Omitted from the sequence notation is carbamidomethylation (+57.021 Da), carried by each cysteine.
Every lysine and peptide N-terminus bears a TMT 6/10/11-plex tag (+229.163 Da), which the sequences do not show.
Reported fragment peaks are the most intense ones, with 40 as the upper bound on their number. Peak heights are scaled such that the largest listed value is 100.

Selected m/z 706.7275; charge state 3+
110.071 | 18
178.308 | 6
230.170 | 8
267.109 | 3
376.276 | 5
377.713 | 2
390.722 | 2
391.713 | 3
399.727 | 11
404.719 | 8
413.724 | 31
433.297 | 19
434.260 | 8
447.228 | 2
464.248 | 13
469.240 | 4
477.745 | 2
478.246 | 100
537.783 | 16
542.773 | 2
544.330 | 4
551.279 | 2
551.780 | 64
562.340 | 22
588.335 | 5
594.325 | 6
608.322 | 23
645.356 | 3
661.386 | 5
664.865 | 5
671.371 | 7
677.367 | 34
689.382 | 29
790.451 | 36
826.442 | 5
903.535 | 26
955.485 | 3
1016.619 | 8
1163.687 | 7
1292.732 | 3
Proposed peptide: GFPGTHEFLLLDEGK (prob. 0.99)
Theoretical neutral mass: 2117.1563 Da; Mass error: +2.1 ppm; Backbone bonds with an ion: 12 of 14; Measured neutral mass: 2117.161 Da; Residues the ladder does not order: G1-F2, P3-G4
Peak labels: [(110.07, "imm. H"), (230.17, "whole tag"), (267.11, "int. HE"), (376.28, "y1"), (404.72, "b6-H2O(2+)"), (413.72, "b6(2+)"), (433.30, "y2"), (434.26, "b2"), (469.24, "b7-H2O(2+)"), (478.25, "b7(2+)"), (542.77, "b8-H2O(2+)"), (544.33, "y3-H2O"), (551.78, "b8(2+)"), (562.34, "y3"), (588.34, "b4"), (608.32, "b9(2+)"), (661.39, "a5"), (664.87, "b10(2+)"), (671.37, "b5-H2O"), (677.37, "y4"), (689.38, "b5"), (790.45, "y5"), (826.44, "b6"), (903.54, "y6"), (955.49, "b7"), (1016.62, "y7"), (1163.69, "y8"), (1292.73, "y9")]

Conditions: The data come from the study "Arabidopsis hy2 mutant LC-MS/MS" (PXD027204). Taxonomy: Arabidopsis thaliana. Recorded for this sample: strain: Col-4; material: seedlings; genotype: wild type; medium: half-strength Murashige and Skoog, 1% sucrose, agar; fraction: 5. Digested with trypsin. Note that the data were acquired on Orbitrap Fusion Lumos with HCD fragmentation.